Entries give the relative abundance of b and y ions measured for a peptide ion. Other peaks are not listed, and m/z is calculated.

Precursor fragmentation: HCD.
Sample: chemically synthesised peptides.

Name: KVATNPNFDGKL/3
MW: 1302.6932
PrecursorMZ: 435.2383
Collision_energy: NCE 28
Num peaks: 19
132.102 23 y1
228.171 6 b2
260.197 13 y2
290.160 12 y5^2
299.208 14 b3
306.179 2 b6^2
317.218 38 y3
347.182 2 y6^2
363.201 4 b7^2
395.708 100 y7^2
400.255 21 b4
432.245 73 y4
436.735 5 b8^2
514.298 69 b5
579.314 80 y5
611.351 4 b6
693.357 18 y6
725.394 20 b7
790.409 7 y7

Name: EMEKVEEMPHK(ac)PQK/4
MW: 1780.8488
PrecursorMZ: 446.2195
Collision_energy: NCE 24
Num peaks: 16
147.113 13 y1
261.090 3 b2
340.198 13 y5^2
372.224 26 y3
388.724 99 y6^2
422.217 10 y10^3
454.245 32 y7^2
464.915 100 y11^3
507.929 87 y12^3
518.766 59 y8^2
542.330 21 y4
551.609 33 y13^3
583.287 69 y9^2
632.821 46 y10^2
679.389 7 y5
776.441 30 y6

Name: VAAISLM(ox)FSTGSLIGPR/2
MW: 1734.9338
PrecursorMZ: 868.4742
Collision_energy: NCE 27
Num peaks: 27
171.113 21 b2
175.119 4 y1
242.150 100 b3
272.172 10 y2
329.193 69 y3
355.234 18 b4
442.266 26 b5
555.350 15 b6
642.393 14 y6
691.361 3 y13^2
699.415 35 y7
702.385 11 b7
747.903 13 y14^2
783.421 6 y15^2
800.462 32 y8
849.454 7 b8
887.495 72 y9
936.486 3 b9
1034.563 93 y10
1037.534 1 b10
1094.555 3 b11
1181.587 85 b12
1294.671 39 b13
1381.714 100 y13
1407.755 5 b14
1494.798 6 y14
1565.836 3 y15

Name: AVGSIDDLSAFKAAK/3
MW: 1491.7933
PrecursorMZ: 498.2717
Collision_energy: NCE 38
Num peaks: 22
147.113 38 y1
171.113 100 b2
218.150 30 y2
228.134 16 b3
282.679 2 y5^2
289.187 59 y3
315.166 4 b4
318.197 3 y6^2
361.713 8 y7^2
417.282 53 y4
475.769 7 y9^2
533.282 17 y10^2
564.350 41 y5
589.824 8 y11^2
633.340 3 y12^2
635.388 38 y6
661.851 7 y13^2
722.420 96 y7
835.504 32 y8
950.531 31 y9
1065.557 61 y10
1178.642 4 y11

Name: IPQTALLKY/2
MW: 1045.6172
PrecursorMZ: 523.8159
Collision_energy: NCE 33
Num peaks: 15
182.081 9 y1
211.144 5 b2
310.176 18 y2
339.203 2 b3
423.260 5 y3
440.250 2 b4
467.274 100 y8^2
511.287 23 b5
536.344 3 y4
607.381 6 y5
624.372 27 b6
708.429 14 y6
737.456 4 b7
836.488 10 y7
933.540 15 y8

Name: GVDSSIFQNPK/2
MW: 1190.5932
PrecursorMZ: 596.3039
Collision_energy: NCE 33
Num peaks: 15
147.113 7 y1
157.097 47 b2
244.166 44 y2
272.124 24 b3
317.171 2 y5^2
358.208 39 y3
359.156 5 b4
373.713 2 y6^2
446.188 3 b5
486.267 22 y4
633.336 100 y5
746.420 42 y6
833.452 39 y7
920.484 33 y8
1035.510 55 y9

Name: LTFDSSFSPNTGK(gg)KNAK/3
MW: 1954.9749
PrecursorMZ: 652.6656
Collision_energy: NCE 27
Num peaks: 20
147.113 4 y1
215.139 23 b2
218.150 2 y2
332.193 2 y3
460.288 3 y4
477.234 3 b4
536.299 19 y9^2
579.815 15 y10^2
653.349 30 y11^2
696.865 20 y12^2
740.381 51 y13^2
759.447 4 y6
797.895 57 y14^2
860.495 3 y7
871.429 100 y15^2
921.953 31 y16^2
974.538 3 y8
1071.591 20 y9
1158.623 7 y10
1305.691 2 y11